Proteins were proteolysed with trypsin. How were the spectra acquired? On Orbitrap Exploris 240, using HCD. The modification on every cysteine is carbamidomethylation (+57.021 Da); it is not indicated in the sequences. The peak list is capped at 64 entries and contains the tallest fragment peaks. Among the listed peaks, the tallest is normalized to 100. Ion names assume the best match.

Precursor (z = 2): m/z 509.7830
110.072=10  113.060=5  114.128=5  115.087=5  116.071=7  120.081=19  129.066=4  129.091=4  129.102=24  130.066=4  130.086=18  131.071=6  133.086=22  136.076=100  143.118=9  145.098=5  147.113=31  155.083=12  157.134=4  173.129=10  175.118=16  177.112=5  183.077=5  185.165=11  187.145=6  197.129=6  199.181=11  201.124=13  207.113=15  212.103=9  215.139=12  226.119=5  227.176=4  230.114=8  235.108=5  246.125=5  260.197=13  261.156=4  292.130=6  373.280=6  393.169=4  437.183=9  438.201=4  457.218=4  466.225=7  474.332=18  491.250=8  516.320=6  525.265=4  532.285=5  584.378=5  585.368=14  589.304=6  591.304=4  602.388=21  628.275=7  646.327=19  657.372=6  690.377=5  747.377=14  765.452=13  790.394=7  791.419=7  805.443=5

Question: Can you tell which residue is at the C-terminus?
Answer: K, lysine.

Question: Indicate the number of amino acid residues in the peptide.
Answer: It contains 9 residues.

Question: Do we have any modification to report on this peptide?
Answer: Yes, the peptide bears cyclisation to pyroglutamate on the N-terminus.

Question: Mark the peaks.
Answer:
mz,ion
147.113,y(1)
260.197,y(2)
373.280,y(3)
474.332,y(4)
602.388,y(5)
765.452,y(6)
183.077,b(2)
129.102,y(1)-18
130.086,y(1)-17
584.378,y(5)-18
585.368,y(5)-17
628.275,b(6)-18
155.083,a(2)
226.119,a(3)
187.145,int. TL-28
197.129,int. TL-18
199.181,int. LL-28
207.113,int. AY-28
212.103,int. QT-18
215.139,int. TL
227.176,int. LL
230.114,int. QT
235.108,int. AY
292.130,int. YQ
136.076,Y immonium

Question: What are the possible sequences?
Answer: [Gln->pyro-Glu]-QAAYQTLLK
Match probability: 0.99
Not ruled out: n/a

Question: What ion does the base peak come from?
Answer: The peak at m/z 136.076 belongs to Y immonium, i.e. the immonium ion of tyrosine.

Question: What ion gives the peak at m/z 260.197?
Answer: m/z 260.197: y(2), the last 2 residues (LK), charge 1+.